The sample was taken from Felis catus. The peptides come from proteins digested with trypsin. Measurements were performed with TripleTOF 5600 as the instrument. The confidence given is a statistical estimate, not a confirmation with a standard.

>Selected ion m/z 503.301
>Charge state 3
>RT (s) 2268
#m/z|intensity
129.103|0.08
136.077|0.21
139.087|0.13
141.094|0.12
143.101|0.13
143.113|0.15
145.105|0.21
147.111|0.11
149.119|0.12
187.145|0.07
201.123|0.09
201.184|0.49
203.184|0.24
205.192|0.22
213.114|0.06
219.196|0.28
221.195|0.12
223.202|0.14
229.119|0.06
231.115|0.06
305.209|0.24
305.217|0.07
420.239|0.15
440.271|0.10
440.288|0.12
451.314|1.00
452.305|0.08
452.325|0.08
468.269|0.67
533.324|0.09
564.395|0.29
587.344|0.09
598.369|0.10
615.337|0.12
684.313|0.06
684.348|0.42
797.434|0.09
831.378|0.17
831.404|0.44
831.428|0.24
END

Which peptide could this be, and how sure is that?
(itraq8)-YFTDIIK(itraq8) (secure, 99%)

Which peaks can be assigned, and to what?
451.314: y1 | 564.395: y2 | 468.269: b1 | 615.337: b2 | 831.404: b4 | 440.271: a1 | 587.344: a2 | 136.077: Y immonium | 305.209: whole tag

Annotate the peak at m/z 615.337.
Peak m/z 615.337 -> b2: the first 2 residues (YF), charge 1+.